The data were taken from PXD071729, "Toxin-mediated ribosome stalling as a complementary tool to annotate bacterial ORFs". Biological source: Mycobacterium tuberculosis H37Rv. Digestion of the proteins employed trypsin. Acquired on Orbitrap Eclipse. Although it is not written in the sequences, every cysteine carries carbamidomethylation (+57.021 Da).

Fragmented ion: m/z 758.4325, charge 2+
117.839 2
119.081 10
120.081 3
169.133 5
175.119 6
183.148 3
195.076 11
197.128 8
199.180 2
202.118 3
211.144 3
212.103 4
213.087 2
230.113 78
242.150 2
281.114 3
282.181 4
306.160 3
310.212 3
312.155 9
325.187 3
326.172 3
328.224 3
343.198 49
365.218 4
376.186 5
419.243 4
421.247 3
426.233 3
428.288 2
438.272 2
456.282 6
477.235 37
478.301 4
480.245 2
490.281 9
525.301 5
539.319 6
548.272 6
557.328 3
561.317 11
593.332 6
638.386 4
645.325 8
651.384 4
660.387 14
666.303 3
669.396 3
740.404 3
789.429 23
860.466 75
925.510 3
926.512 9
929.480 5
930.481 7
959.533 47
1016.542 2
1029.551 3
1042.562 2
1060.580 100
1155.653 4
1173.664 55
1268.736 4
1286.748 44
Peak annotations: 175.12 [y1] | 306.16 [y2] | 419.24 [y3] | 490.28 [y4] | 561.32 [y5] | 660.39 [y6] | 789.43 [y7] | 860.47 [y8] | 959.53 [y9] | 1060.58 [y10] | 1173.66 [y11] | 1286.75 [y12] | 230.11 [b2] | 343.20 [b3] | 456.28 [b4] | 557.33 [b5] | 1042.56 [y10-H2O] | 1155.65 [y11-H2O] | 1268.74 [y12-H2O] | 212.10 [b2-H2O] | 213.09 [b2-NH3] | 325.19 [b3-H2O] | 326.17 [b3-NH3] | 438.27 [b4-H2O] | 539.32 [b5-H2O] | 638.39 [b6-H2O] | 202.12 [a2] | 428.29 [a4] | 242.15 [int QL] | 310.21 [int LLT-H2O] | 328.22 [int LLT]
Interpretation: TQLLTVAEVAALMR - high
Modified residues: none
Calculated mass: 1514.8490 Da
Mass error: +0.9 ppm
Intensity explained: 76%
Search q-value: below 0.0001
Taxon: Mycobacterium tuberculosis